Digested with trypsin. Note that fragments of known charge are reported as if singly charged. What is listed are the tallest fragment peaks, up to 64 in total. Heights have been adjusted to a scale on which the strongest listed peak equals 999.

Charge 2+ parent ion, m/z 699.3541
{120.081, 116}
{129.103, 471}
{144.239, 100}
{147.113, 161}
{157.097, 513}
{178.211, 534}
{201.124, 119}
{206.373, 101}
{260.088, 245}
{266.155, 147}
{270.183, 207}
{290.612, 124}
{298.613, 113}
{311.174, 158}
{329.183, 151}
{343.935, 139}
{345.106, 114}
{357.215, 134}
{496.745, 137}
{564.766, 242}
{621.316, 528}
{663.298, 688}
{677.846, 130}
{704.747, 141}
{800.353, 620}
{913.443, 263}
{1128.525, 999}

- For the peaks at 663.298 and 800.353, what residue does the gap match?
  Gap 137.055: histidine (H), residue mass 137.059.

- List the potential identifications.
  {"[+43.0058]-IISQLHGSENEK": "85%"}

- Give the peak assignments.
  129.103 [a1], 147.113 [y1], 157.097 [b1], 201.124 [IS internal], 270.183 [b2], 311.174 [ISQ-H2O internal], 329.183 [ISQ internal], 357.215 [b3], 564.766 [y10++], 621.316 [y11++], 663.298 [y6], 800.353 [y7], 913.443 [y8], 1128.525 [y10]

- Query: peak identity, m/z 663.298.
  m/z 663.298: y6, the last 6 residues (GSENEK), charge 1+.

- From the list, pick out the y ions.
  y1, y6, y7, y8, y10 and y11.

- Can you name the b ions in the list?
  b1, b2 and b3.

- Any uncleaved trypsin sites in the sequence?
  No.